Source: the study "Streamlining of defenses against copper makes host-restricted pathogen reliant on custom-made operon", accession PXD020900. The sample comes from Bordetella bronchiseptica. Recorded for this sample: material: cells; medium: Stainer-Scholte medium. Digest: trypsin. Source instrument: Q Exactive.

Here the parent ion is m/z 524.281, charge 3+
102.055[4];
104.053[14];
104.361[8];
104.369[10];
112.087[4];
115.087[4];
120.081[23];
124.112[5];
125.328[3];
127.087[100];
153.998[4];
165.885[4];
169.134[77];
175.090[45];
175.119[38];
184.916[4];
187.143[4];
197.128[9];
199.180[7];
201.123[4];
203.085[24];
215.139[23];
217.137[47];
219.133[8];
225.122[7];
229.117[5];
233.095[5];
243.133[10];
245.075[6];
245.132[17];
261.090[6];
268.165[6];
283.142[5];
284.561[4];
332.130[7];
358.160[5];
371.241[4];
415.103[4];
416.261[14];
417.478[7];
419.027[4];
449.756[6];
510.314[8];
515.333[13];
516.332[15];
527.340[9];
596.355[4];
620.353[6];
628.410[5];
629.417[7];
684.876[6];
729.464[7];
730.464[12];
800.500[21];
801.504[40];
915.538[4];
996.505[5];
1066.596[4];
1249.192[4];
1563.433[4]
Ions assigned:
175.12: y1 +R
527.34: y4 +PVR
449.76: y7^2 +ELE
620.35: y10^2 +IID
684.88: y11^2 +E
203.09: b2 +AM
332.13: b3 +E
510.31: y4-NH3
996.51: y8-NH3
175.09: a2
358.16: int. IDE
102.06: imm(E)
104.05: imm(M)
112.09: imm(R-NH3)
Rank 1: AMEIIDELEPVRR
Est. probability: 90%
Modified residues: none
Calculated mass: 1569.8185 Da
Share of listed intensity explained: 24%
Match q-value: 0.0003
From protein: Anthranilate synthase component 1 (trpE, A0ABR4RLE2)
Organism: Bordetella bronchiseptica
Order not fixed by the main ion series: A1-M2, I4-D6, E7-E9, P10-R12
Probable co-eluting peptide: LMATLVGALR, 2+, precursor 522.82. Ions: b2 245.13, y4 416.26, y5 515.33, y6 628.41, y7 729.46, y8 800.50